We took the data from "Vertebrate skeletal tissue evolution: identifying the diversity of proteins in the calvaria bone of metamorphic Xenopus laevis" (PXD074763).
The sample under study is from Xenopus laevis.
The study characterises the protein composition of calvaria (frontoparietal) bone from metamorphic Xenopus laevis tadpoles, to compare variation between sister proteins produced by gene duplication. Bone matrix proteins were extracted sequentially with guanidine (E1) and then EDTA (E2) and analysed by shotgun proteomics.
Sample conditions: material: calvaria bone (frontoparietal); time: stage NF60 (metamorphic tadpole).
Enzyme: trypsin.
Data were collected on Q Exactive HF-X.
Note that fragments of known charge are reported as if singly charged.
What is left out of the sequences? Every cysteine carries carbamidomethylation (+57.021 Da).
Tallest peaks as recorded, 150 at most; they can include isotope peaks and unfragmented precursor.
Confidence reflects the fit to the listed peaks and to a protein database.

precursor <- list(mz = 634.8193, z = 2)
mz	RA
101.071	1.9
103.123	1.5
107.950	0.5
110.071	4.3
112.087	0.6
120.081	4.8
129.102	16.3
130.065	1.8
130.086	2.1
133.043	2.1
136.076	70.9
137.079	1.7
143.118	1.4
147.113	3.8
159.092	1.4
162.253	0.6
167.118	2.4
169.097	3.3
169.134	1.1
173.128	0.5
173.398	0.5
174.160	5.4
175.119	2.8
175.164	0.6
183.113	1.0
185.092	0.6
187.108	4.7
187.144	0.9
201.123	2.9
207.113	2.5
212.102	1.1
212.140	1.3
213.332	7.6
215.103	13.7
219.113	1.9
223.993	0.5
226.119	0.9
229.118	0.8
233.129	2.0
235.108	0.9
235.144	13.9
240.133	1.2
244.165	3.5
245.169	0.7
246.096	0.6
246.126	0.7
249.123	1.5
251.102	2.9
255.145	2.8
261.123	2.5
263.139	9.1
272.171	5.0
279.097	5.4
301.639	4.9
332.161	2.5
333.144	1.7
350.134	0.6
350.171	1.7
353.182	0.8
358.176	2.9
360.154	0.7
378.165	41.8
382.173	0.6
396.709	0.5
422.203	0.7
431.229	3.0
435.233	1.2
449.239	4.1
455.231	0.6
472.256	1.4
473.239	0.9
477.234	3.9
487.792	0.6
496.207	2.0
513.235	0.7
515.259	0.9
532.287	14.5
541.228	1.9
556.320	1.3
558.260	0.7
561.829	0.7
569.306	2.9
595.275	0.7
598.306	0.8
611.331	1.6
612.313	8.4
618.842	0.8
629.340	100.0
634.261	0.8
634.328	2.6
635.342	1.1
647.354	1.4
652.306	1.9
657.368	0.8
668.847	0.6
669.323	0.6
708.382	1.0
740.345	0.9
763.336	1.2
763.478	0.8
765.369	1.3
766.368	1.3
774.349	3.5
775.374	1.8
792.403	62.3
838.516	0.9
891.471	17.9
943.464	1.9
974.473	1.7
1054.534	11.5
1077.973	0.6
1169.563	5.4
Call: VDYVYPPYPR [0.99]
Modifications: none
Calculated mass: 1267.6237 Da
Matched intensity: 75%
Backbone bonds with an ion: 9 of 9
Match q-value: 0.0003
Peak assignments: 112.087 imm. R-NH3, 136.076 imm. Y, 137.079 imm. Y isotope, 175.119 y1+, 187.108 a2+, 215.103 b2+, 233.129 internal YP-CO, 235.144 internal YV-CO, 251.102 internal DY-CO, 255.145 y2-NH3+, 261.123 internal YP, 263.139 internal YV, 272.171 y2+, 279.097 internal DY, 350.171 a3+, 358.176 internal YPP, 360.154 b3-H2O+, 378.165 b3+, 396.709 y6++, 435.233 y3+, 449.239 a4+, 455.231 internal PPYP, 477.234 b4+, 515.259 y4-NH3+, 532.287 y4+, 541.228 internal DYVY, 612.313 y5-NH3+, 629.340 y5+, 775.374 y6-NH3+, 792.403 y6+, 891.471 y7+, 1054.534 y8+, 1169.563 y9+